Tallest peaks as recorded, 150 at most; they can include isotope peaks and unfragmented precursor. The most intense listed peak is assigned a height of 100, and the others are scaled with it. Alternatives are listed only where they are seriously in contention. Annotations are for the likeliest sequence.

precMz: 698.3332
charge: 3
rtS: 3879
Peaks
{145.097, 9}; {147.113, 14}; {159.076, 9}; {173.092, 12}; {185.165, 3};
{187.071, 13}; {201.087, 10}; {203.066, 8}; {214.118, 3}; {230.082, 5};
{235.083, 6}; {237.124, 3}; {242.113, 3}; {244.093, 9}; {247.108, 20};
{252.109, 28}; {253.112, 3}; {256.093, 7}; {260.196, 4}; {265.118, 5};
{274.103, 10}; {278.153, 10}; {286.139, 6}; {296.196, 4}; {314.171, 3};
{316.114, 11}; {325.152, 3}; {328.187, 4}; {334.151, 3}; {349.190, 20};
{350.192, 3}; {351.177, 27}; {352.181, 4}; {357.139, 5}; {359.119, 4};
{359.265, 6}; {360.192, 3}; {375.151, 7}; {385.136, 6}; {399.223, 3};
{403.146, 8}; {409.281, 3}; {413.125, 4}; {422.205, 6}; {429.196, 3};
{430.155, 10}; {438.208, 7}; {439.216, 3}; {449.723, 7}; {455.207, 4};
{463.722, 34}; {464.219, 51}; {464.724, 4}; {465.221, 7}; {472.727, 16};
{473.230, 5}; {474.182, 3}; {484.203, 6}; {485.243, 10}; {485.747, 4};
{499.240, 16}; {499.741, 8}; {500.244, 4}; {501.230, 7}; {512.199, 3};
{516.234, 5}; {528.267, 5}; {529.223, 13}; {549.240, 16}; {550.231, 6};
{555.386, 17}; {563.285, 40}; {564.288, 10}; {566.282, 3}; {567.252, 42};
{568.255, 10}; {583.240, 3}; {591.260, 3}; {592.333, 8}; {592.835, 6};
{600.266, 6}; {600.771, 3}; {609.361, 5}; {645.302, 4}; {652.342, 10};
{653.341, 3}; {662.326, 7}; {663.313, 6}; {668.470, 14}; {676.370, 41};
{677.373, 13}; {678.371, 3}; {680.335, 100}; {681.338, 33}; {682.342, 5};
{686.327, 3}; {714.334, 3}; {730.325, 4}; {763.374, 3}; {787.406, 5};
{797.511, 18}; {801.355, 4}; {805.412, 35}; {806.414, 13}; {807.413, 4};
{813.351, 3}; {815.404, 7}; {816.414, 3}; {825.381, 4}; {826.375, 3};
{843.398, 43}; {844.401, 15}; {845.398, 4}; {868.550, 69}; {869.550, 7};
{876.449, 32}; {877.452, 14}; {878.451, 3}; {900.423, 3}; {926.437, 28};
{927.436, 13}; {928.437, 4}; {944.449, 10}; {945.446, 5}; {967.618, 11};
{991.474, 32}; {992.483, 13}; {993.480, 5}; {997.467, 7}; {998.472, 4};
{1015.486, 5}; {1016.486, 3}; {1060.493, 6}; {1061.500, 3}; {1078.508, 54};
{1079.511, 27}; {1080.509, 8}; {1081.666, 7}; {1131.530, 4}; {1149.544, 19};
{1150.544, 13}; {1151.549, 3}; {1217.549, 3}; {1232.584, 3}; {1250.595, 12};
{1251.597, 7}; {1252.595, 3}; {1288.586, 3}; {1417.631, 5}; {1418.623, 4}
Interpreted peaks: [(147.11, "y_1 +K"), (278.15, "y_2 +M"), (349.19, "y_3 +A"), (464.22, "y_4 +D"), (563.29, "y_5 +V"), (676.37, "y_6 +I"), (805.41, "y_7 +E"), (876.45, "y_8 +A"), (991.47, "y_9 +D"), (1078.51, "y_10 +S"), (1149.54, "y_11 +A"), (1250.60, "y_12 +T"), (252.11, "b_2 +NH"), (351.18, "b_3 +V"), (438.21, "b_4 +S"), (567.25, "b_5 +E"), (680.34, "b_6 +I"), (843.40, "b_7 +Y"), (422.21, "b_7^2+"), (944.45, "b_8 +T"), (472.73, "b_8^2+"), (1015.49, "b_9 +A"), (1217.55, "b_11 +SD"), (1288.59, "b_12 +A"), (1417.63, "b_13 +E"), (787.41, "y_7-H2O"), (1060.49, "y_10-H2O"), (1131.53, "y_11-H2O"), (1232.58, "y_12-H2O"), (235.08, "b_2-NH3"), (334.15, "b_3-NH3"), (549.24, "b_5-H2O"), (550.23, "b_5-NH3"), (662.33, "b_6-H2O"), (663.31, "b_6-NH3"), (825.38, "b_7-H2O"), (926.44, "b_8-H2O"), (463.72, "b_8-H2O^2+"), (997.47, "b_9-H2O"), (499.24, "b_9-H2O^2+"), (600.27, "b_11-H2O^2+"), (652.34, "a_6"), (815.40, "a_7"), (145.10, "internal TA-CO"), (159.08, "internal AS"), (173.09, "internal TA"), (201.09, "internal AE"), (203.07, "internal SD"), (237.12, "internal YT-CO"), (247.11, "internal YT-H2O"), (256.09, "internal ASD-H2O"), (265.12, "internal YT"), (274.10, "internal ASD"), (286.14, "internal VDA"), (314.17, "internal AEI"), (328.19, "internal IVD"), (375.15, "internal TASD"), (399.22, "internal IVDA"), (403.15, "internal SDAE"), (429.20, "internal DAEI"), (253.11, "b_2 M+1"), (350.19, "y_3 M+1"), (352.18, "b_3 M+1"), (439.22, "b_4 M+1"), (465.22, "y_4 M+1"), (473.23, "b_8^2+ M+1"), (499.74, "b_9-H2O^2+ M+1"), (500.24, "b_9-H2O^2+ M+2"), (564.29, "y_5 M+1"), (568.26, "b_5 M+1"), (600.77, "b_11-H2O^2+ M+1"), (653.34, "a_6 M+1"), (677.37, "y_6 M+1"), (678.37, "y_6 M+2"), (681.34, "b_6 M+1"), (682.34, "b_6 M+2"), (806.41, "y_7 M+1"), (807.41, "y_7 M+2"), (816.41, "a_7 M+1"), (844.40, "b_7 M+1"), (845.40, "b_7 M+2"), (877.45, "y_8 M+1"), (878.45, "y_8 M+2"), (927.44, "b_8-H2O M+1"), (928.44, "b_8-H2O M+2"), (945.45, "b_8 M+1"), (992.48, "y_9 M+1"), (993.48, "y_9 M+2"), (998.47, "b_9-H2O M+1"), (1016.49, "b_9 M+1"), (1061.50, "y_10-H2O M+1"), (1079.51, "y_10 M+1"), (1080.51, "y_10 M+2"), (1150.54, "y_11 M+1"), (1151.55, "y_11 M+2"), (1251.60, "y_12 M+1"), (1252.60, "y_12 M+2"), (1418.62, "b_13 M+1")]
Candidates:
1. NHVSEIYTASDAEIVDAMK: firm, 99%
Modified residues: none
Theoretical neutral mass: 2091.9783 Da
Precursor mass error: -0.2 ppm
Intensity explained: 77%
Backbone bonds with an ion: 17 of 18
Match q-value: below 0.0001
Source protein: beta-hydroxyaspartate dehydratase (bhcB, A1B8Z2)
Location: 247-265
Order taken from the database: N1-H2
Likely co-fragmented peptide: ADENVAELPVVIK/2 at m/z 698.89, with b_2 187.07, y_2 260.20, b_3 316.11, y_3 359.27, b_4 430.16, b_5 529.22, y_5 555.39, y_6 668.47, y_7 797.51, y_8 868.55, y_9 967.62, y_10 1081.67

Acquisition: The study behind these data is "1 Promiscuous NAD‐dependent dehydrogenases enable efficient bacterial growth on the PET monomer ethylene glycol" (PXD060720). The sample comes from Paracoccus denitrificans SD1. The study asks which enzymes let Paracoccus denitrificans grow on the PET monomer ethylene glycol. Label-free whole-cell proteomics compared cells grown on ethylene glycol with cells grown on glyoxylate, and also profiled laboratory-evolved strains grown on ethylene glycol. Recorded for this sample: material: cells. The peptides come from proteins digested with trypsin. Acquired on Orbitrap Exploris 480 with HCD.